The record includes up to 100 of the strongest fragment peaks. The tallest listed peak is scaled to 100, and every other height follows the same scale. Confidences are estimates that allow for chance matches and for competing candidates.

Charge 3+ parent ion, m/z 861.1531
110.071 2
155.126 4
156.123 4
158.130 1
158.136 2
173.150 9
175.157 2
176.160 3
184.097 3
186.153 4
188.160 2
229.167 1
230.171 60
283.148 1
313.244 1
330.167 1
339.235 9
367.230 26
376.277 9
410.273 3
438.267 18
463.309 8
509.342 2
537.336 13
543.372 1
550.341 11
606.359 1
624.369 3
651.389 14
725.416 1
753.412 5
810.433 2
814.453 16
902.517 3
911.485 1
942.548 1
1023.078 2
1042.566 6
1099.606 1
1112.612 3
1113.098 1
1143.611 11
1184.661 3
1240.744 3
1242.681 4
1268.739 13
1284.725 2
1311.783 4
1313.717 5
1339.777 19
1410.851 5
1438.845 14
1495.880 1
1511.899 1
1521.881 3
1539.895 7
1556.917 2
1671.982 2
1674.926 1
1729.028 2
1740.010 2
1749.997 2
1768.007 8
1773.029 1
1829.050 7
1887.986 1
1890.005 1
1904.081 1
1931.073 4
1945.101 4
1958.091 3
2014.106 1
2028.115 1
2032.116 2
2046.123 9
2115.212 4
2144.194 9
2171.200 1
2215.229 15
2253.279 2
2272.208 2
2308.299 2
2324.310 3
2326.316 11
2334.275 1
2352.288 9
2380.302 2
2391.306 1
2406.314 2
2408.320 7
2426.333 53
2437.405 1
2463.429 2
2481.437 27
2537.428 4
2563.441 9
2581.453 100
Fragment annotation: 376.28 is y1 +K(+229.16), 463.31 is y2 +S, 550.34 is y3 +S, 651.39 is y4 +T, 814.45 is y5 +Y, 1042.57 is y6 +K(+100.02), 1143.61 is y7 +T, 1242.68 is y8 +V, 1313.72 is y9 +A, 1829.05 is y12 +GTK(+229.16), 1958.09 is y13 +E, 2144.19 is y15 +VS, 2215.23 is y16 +A, 367.23 is b1 +(+229.16)-H, 438.27 is b2 +A, 537.34 is b3 +V, 624.37 is b4 +S, 753.41 is b5 +E, 810.43 is b6 +G, 911.49 is b7 +T, 1268.74 is b8 +K(+229.16), 1339.78 is b9 +A, 1438.85 is b10 +V, 1539.90 is b11 +T, 1768.01 is b12 +K(+100.02), 1931.07 is b13 +Y, 2032.12 is b14 +T, 1099.61 is y16-NH3²⁺, 606.36 is b4-H2O, 1521.88 is b11-H2O, 1750.00 is b12-H2O, 2014.11 is b14-H2O, 339.24 is a1, 410.27 is a2, 509.34 is a3, 725.42 is a5, 1240.74 is a8, 1311.78 is a9, 1410.85 is a10, 1511.90 is a11, 1740.01 is a12, 2581.45 is parent, 330.17 is TK(+100.02) internal, 110.07 is H immonium, 230.17 is whole tag
Ranked matches: {"(+229.16)-HAVSEGTK(+229.16)AVTK(+100.02)YTSSK(+229.16)": "good"}
Theoretical neutral mass: 2580.4368 Da
Precursor error: +0.3 ppm
Explained intensity: 67%
Observed mass: 2580.437 Da

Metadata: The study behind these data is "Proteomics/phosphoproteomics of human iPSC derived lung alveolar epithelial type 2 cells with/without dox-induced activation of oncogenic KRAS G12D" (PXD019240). Sampled organism(s): Homo sapiens. Recorded for this sample: strain: iPSC line with NKX2-1 GFP and SFTPC tdTomato reporters; material: iPSC-derived alveolar epithelial type 2 cells; genotype: doxycycline-inducible KRAS G12D in AAVS1; extract: whole proteome; tmt mix: doxycycline vs vehicle. Proteins were subjected to digestion with trypsin. Acquisition was done on Q Exactive HF-X. Multiply charged fragments may be listed at their singly charged m/z, since the data were charge-deconvoluted.